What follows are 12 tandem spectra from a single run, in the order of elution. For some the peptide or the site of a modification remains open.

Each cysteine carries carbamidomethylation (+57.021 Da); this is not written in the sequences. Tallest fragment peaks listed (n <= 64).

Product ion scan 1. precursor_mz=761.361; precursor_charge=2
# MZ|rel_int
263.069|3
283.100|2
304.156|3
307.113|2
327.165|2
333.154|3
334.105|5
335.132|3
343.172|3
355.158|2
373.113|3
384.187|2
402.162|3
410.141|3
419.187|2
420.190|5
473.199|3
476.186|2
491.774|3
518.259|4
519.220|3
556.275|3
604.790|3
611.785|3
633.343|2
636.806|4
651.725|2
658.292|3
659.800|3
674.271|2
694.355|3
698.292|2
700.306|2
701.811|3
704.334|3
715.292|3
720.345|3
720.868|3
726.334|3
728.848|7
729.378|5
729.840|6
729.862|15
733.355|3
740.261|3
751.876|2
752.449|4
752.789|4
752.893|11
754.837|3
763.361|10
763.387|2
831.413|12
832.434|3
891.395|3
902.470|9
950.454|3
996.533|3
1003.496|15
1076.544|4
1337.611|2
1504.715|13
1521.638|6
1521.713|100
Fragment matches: 304.16 is y2, 419.19 is y3, 518.26 is y4, 831.41 is y7, 902.47 is y8, 1003.50 is y9, 333.15 is b3, 519.22 is b5, 891.40 is b9, 402.16 is y3-17, 659.80 is y12-18(2+), 384.19 is b4-64, 674.27 is b7-17, 1521.71 is prec
Proposed sequence: GKM(ox)DATAAELVDER
Estimated confidence: strong
Other contenders: GKMDSTAAELVDER [very weak]
More than one sequence is compatible with the scan.
Calculated monoisotopic mass: 1520.7141 Da
Matched intensity: 46%
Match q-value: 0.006
Precursor neutral mass: 1520.707 Da
Order not fixed by the main ion series: G1-M3, D4-A5, A8-E9, E13-R14

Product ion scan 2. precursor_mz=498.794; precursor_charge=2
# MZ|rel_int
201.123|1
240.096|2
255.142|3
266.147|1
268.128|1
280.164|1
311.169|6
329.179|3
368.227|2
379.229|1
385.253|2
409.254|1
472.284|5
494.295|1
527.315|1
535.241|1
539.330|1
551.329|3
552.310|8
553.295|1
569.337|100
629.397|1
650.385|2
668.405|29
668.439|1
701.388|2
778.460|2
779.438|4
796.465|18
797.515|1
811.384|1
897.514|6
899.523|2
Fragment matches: 385.25 is y3, 472.28 is y4, 569.34 is y5, 668.41 is y6, 796.47 is y7, 897.51 is y8, 201.12 is b2, 329.18 is b3, 255.14 is y2-17, 368.23 is y3-17, 551.33 is y5-18, 552.31 is y5-17, 650.39 is y6-18, 778.46 is y7-18, 779.44 is y7-17, 311.17 is b3-18
Proposed sequence: VTQVPSLPR
Estimated confidence: very strong
Calculated monoisotopic mass: 995.5764 Da
Matched intensity: 89%
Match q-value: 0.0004
Precursor neutral mass: 995.573 Da
Order not fixed by the main ion series: L7-R9

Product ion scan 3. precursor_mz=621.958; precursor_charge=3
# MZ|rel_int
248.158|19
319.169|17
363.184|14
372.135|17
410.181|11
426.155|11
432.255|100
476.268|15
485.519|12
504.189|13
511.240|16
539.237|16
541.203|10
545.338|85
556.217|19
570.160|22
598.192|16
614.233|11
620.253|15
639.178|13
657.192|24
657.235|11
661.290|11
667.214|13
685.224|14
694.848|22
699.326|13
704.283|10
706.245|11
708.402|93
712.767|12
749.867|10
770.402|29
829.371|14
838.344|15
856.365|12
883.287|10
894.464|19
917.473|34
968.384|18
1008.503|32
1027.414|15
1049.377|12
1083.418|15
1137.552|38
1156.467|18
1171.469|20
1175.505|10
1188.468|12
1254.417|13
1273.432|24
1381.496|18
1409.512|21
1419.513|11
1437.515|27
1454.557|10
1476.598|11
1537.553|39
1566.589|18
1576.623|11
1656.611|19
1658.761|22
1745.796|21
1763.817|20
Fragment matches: 319.17 is y3, 432.26 is y4, 545.34 is y5, 708.40 is y6, 894.46 is y8, 1008.50 is y9, 1137.55 is y10, 614.23 is b6, 856.37 is b8, 1027.41 is b10, 1156.47 is b11, 749.87 is y14-17(2+), 1658.76 is y15-17, 1745.80 is y16-17, 838.34 is b8-18, 426.16 is int. CGAH
Proposed sequence: TSCGAHLENGEYLLSGR
Estimated confidence: very strong
Calculated monoisotopic mass: 1862.8581 Da
Matched intensity: 40%
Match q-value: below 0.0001
Source protein: Metalloproteinase inhibitor 3-like (LOC113054933, A0A6P6KYP3)
Protein positions: 89-105
Precursor neutral mass: 1862.852 Da
Order not fixed by the main ion series: T1-H6, S15-R17

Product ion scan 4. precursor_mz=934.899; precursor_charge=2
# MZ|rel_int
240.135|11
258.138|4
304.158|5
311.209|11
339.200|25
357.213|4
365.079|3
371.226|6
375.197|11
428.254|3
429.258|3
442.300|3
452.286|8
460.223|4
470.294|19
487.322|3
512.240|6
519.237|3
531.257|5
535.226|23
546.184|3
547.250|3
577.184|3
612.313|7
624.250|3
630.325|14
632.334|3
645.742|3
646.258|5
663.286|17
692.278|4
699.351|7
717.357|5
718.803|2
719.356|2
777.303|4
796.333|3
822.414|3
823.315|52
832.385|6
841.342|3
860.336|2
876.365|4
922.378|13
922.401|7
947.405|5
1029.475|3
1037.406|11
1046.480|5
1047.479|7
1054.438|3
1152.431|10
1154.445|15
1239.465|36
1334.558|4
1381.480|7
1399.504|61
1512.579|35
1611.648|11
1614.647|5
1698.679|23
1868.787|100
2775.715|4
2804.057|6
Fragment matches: 304.16 is y2, 375.20 is y3, 535.23 is y4, 663.29 is y5, 823.32 is y6, 922.38 is y7, 1037.41 is y8, 1152.43 is y9, 1239.47 is y10, 1399.50 is y11, 1512.58 is y12, 1611.65 is y13, 1698.68 is y14, 357.21 is b4, 470.29 is b5, 630.33 is b6, 717.36 is b7, 832.39 is b8, 947.41 is b9, 1046.48 is b10, 1334.56 is b12, 646.26 is y5-17, 1381.48 is y11-18, 841.34 is y14-17(2+), 240.14 is b3-18, 339.20 is b4-18, 452.29 is b5-18, 612.31 is b6-18, 699.35 is b7-18, 442.30 is a5, 1868.79 is prec, 460.22 is int. SVLC
Proposed sequence: AVSVLCSDDVCQCAER
Estimated confidence: very strong
Calculated monoisotopic mass: 1867.7863 Da
Matched intensity: 80%
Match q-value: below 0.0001
Precursor neutral mass: 1867.783 Da
Order not fixed by the main ion series: A1-V2, E15-R16

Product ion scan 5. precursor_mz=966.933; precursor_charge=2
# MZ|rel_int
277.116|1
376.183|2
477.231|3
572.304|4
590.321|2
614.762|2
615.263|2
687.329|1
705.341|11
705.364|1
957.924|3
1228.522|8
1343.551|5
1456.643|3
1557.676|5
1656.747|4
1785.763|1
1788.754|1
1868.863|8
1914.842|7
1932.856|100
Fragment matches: 1228.52 is y10, 614.76 is y10(2+), 1343.55 is y11, 1456.64 is y12, 1557.68 is y13, 1656.75 is y14, 277.12 is b2, 376.18 is b3, 477.23 is b4, 590.32 is b5, 705.34 is b6, 572.30 is b5-18, 687.33 is b6-18, 957.92 is prec-18(2+), 1932.86 is prec, 615.26 is y10(2+) isotope
Proposed sequence: FEVTLDPM(ox)NDDHEVQK
Estimated confidence: strong
Calculated monoisotopic mass: 1931.8571 Da
Matched intensity: 90%
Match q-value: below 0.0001
Source protein: L-cystatin-like (LOC113109580, A0A6P6Q651)
Protein positions: 122-137
Precursor neutral mass: 1931.851 Da
Order not fixed by the main ion series: F1-E2, P7-K16

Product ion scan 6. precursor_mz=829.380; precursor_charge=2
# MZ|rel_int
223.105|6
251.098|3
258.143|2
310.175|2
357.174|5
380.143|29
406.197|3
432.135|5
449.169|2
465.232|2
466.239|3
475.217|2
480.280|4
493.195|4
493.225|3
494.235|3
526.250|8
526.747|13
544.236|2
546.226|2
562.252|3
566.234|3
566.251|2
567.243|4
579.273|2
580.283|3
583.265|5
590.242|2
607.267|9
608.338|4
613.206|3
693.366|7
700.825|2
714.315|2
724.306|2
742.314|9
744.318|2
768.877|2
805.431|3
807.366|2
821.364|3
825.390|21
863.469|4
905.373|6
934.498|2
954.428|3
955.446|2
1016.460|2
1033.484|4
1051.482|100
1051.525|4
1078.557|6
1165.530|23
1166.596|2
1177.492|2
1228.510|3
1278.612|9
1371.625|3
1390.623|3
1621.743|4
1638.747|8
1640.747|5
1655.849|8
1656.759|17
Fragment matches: 310.18 is y2, 480.28 is y4, 608.34 is y5, 825.39 is y7, 954.43 is y8, 1051.48 is y9, 526.25 is y9(2+), 1165.53 is y10, 583.27 is y10(2+), 1278.61 is y11, 251.10 is b2, 380.14 is b3, 493.23 is b4, 607.27 is b5, 1033.48 is y9-18, 1390.62 is y12-17, 475.22 is b4-18, 590.24 is b5-17, 223.11 is a2, 465.23 is a4, 579.27 is a5, 357.17 is int. ELN, 406.20 is int. YEL
Proposed sequence: SYELNPEGCQGIYK
Estimated confidence: very strong
Calculated monoisotopic mass: 1656.7454 Da
Matched intensity: 60%
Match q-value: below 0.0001
Precursor neutral mass: 1656.745 Da
Order not fixed by the main ion series: S1-Y2, G8-C9, G11-I12, Y13-K14

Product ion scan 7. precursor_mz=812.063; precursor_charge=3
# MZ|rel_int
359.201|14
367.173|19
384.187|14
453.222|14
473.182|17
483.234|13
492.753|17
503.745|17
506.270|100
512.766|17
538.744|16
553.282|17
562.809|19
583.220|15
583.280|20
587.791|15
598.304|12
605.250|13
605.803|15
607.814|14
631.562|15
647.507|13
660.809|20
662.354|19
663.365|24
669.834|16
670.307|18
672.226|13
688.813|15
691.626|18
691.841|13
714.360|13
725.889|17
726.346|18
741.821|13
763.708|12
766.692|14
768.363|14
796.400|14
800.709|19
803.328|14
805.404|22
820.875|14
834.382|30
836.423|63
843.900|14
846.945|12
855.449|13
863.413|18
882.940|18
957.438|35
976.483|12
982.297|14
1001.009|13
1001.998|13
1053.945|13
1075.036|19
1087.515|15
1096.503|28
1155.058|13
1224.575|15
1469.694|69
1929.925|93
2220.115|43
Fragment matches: 359.20 is y3, 506.27 is y4, 662.35 is y6, 836.42 is y8, 483.23 is y9(2+), 1096.50 is y10, 1224.58 is y11, 882.94 is y17(2+), 583.28 is b6, 670.31 is b7, 384.19 is b8(2+), 605.80 is b13(2+), 669.83 is b14(2+), 1469.69 is b15, 453.22 is b10-18(2+), 553.28 is b12-18(2+), 726.35 is b15-18(2+), 834.38 is b17-18(2+)
Proposed sequence: TSHSAVSPVGSLSQMESSGVFPSR
Estimated confidence: strong
Calculated monoisotopic mass: 2433.1594 Da
Matched intensity: 38%
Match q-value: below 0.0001
Source protein: Flocculation protein FLO11-like (LOC113109723, A0A6P6Q6Z3)
Protein positions: 373-396
Precursor neutral mass: 2433.167 Da
Order not fixed by the main ion series: T1-V6, V9-S13, G19-V20, P22-R24

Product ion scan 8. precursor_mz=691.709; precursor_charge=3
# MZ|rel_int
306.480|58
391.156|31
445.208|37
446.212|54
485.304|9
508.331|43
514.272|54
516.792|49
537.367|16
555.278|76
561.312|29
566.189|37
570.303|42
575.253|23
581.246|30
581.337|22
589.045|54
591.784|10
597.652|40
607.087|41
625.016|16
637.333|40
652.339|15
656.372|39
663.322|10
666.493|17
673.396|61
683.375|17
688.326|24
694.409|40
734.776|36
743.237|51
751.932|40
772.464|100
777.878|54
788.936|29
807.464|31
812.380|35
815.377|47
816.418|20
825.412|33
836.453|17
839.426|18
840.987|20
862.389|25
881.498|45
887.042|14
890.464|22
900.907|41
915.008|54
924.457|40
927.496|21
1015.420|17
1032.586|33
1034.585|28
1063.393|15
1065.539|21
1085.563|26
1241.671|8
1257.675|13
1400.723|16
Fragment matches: 673.40 is y6, 772.46 is y7, 1032.59 is y9, 516.79 is y9(2+), 1257.68 is y12, 915.01 is y17(2+), 688.33 is b6, 816.42 is b7, 1400.72 is b13, 656.37 is y6-17
Proposed sequence: LMSELNKPGAPYVLSLANR
Estimated confidence: moderate
Other contenders: LMSELNKPGAPYVLSIANR [very weak]
These differ only by I and L, which have the same mass.
Precursor neutral mass: 2072.105 Da

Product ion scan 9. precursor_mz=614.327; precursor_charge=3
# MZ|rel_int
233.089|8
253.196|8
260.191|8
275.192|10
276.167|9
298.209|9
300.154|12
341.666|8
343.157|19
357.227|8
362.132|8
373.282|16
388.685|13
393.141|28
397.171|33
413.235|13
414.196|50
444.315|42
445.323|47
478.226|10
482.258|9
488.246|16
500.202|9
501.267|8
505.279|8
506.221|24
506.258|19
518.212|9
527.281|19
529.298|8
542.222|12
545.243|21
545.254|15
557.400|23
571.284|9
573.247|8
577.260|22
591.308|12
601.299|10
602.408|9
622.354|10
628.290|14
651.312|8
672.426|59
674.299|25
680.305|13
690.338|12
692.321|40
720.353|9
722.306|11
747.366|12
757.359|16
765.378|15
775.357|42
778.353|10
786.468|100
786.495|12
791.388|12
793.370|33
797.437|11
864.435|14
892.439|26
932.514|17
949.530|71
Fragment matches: 373.28 is y3, 444.32 is y4, 557.40 is y5, 672.43 is y6, 786.47 is y7, 949.53 is y8, 276.17 is b2, 506.26 is b4, 692.32 is b6, 793.37 is b7, 892.44 is b8, 791.39 is b14(2+), 488.25 is b4-18, 775.36 is b7-18, 765.38 is a7, 298.21 is int. IAL, 300.15 is int. DIA, 343.16 is int. NDI, 393.14 is int. YND, 413.24 is int. DIAL, 414.20 is int. NDIA, 478.23 is int. TVYN, 506.22 is int. YNDI
Proposed sequence: FKETADTVYNDIALLK
Estimated confidence: very strong
Calculated monoisotopic mass: 1839.9618 Da
Matched intensity: 56%
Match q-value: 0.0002
Precursor neutral mass: 1839.959 Da
Order not fixed by the main ion series: F1-K2, E3-T4, A5-D6, L15-K16

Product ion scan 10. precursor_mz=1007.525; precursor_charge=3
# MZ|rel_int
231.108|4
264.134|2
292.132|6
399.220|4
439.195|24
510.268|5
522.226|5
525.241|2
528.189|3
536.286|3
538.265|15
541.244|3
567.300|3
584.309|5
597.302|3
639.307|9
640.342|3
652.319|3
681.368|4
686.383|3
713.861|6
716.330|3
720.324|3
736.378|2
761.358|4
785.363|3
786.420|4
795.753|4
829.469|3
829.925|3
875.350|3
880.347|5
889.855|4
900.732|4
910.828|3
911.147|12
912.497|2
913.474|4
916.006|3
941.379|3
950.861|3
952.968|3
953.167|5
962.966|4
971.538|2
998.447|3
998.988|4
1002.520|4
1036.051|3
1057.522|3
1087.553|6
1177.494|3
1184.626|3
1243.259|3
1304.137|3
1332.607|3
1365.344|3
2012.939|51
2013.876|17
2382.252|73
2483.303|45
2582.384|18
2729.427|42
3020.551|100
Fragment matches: 536.29 is y10(2+), 1036.05 is y19(2+), 2382.25 is y22, 2483.30 is y23, 2582.38 is y24, 2729.43 is y25, 953.17 is y26(3+), 292.13 is b2, 439.20 is b3, 538.27 is b4, 639.31 is b5, 736.38 is b6, 264.13 is a2, 510.27 is a4, 3020.55 is prec, 399.22 is int. PLTS
Proposed sequence: YQFVTPLTSMVVTKPQEGEVEVADKPK
Estimated confidence: strong
Calculated monoisotopic mass: 3019.5576 Da
Matched intensity: 60%
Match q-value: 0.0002
Precursor neutral mass: 3019.553 Da
Order not fixed by the main ion series: L7-T8, S9-E17, G18-K27

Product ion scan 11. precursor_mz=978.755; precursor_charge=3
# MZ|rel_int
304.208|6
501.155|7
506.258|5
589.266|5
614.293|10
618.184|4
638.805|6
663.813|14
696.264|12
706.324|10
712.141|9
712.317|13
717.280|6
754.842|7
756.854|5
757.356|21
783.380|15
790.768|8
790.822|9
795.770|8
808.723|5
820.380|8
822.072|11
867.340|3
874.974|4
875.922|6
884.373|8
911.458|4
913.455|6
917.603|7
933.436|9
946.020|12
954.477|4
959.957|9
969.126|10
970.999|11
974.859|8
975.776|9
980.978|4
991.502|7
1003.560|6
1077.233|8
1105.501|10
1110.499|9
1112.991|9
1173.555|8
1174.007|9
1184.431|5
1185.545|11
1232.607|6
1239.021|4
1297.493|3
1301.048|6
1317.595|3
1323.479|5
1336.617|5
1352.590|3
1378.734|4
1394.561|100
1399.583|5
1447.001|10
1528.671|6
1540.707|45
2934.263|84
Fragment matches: 867.34 is y7, 1184.43 is y10, 1297.49 is y11, 1394.56 is y12, 790.82 is y13(2+), 1540.71 is b12, 875.92 is b14(2+), 933.44 is b15(2+), 1336.62 is b11-18, 2934.26 is prec
Proposed sequence: FPLDSHAWVDWWPIDSDCSDAVCR
Estimated confidence: weak
Other contenders: FPLDSHAWVDWWPLDSDCSDAVCR [weak]
These differ only by I and L, which have the same mass.
Precursor neutral mass: 2933.243 Da

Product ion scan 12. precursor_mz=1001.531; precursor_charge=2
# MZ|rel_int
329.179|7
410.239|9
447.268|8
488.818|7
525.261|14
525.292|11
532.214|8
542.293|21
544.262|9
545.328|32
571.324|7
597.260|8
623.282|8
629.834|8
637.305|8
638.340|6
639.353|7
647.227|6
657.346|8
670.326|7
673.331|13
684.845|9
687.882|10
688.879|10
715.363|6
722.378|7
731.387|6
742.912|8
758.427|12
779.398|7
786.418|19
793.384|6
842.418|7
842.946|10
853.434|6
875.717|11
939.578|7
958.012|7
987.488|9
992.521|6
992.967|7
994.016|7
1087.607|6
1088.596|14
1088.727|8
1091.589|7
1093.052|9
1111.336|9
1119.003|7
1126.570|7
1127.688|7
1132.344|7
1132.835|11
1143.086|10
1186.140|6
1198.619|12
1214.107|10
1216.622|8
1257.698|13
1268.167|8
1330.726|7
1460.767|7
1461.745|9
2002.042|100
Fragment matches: 545.33 is y5, 1087.61 is y11, 1460.77 is y14, 958.01 is y18(2+), 329.18 is b3, 542.29 is b5, 673.33 is b6, 786.42 is b7, 1198.62 is y12-18, 722.38 is y14-17(2+), 779.40 is y15-17(2+), 410.24 is b4-18, 525.26 is b5-17, 758.43 is a7, 992.52 is prec-18(2+), 2002.04 is prec
Proposed sequence: SQLVNMLEAGVDTVVEIGK
Estimated confidence: strong
Calculated monoisotopic mass: 2001.0452 Da
Matched intensity: 42%
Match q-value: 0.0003
Source protein: Uncharacterized protein LOC113062365 (LOC113062365, A0A6P6LTY4)
Protein positions: 171-189
Precursor neutral mass: 2001.047 Da
Order not fixed by the main ion series: Q2-L3, V4-N5, A9-V14, V15-K19

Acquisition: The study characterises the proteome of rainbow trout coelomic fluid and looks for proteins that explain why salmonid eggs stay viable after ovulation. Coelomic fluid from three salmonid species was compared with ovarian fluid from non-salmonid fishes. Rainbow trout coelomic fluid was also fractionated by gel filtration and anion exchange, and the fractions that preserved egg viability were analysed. Digestion: trypsin. Instrument of acquisition: timsTOF Pro.